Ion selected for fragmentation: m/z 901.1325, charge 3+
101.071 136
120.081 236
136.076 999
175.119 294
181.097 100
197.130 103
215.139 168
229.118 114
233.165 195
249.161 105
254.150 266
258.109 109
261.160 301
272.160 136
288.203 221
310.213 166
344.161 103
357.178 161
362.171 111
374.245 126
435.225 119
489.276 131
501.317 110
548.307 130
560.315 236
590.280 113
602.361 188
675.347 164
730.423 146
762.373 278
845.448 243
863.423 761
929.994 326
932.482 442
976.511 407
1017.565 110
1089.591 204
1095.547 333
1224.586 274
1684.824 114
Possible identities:
#1 GTLYIVEQIPTYVEYSDQTNVLR, probability 99%
Modifications: none; Elemental formula: C122H189N29O40; Error: +4.1 ppm; Intensity explained: 58%; Bond coverage: 13 of 22; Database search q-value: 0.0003; Protein: Phospholipase B-like 1 (Plbd1, Q8VCI0); Organism: Mus musculus; Order not fixed by the main ion series: G1-L3, V6-I9, P10-V13, N20-V21
Explained peaks: 175.12 [y1] | 288.20 [y2] | 501.32 [y4] | 602.36 [y5] | 730.42 [y6] | 845.45 [y7] | 932.48 [y8] | 1095.55 [y9] | 1224.59 [y10] | 1684.82 [y14] | 272.16 [b3] | 435.23 [b4] | 548.31 [b5] | 1017.57 [b9] | 254.15 [b3-H2O] | 197.13 [internal TL-H2O] | 215.14 [internal TL] | 229.12 [internal VE] | 258.11 [internal EQ] | 344.16 [internal PTY-H2O] | 357.18 [internal VEQ] | 362.17 [internal PTY] | 590.28 [internal PTYVE] | 101.07 [Q immonium] | 136.08 [Y immonium]
Likely interfering peptide: FLLYTNENPDNYQLITSDASNIR/3 at m/z 901.11, with 261.16 [b2] | 374.25 [b3] | 489.28 [y4] | 560.32 [y5] | 675.35 [y6] | 762.37 [y7] | 863.42 [y8] | 976.51 [y9] | 1089.59 [y10]

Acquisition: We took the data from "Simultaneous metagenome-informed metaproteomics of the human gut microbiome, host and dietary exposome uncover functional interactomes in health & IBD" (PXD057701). Species listed for the study: Homo sapiens and Mus musculus. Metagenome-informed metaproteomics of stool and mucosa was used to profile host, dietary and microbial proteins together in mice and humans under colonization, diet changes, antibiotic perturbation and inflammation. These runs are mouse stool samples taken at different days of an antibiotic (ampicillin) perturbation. The proteins had been digested by trypsin. Ions fragmented via HCD.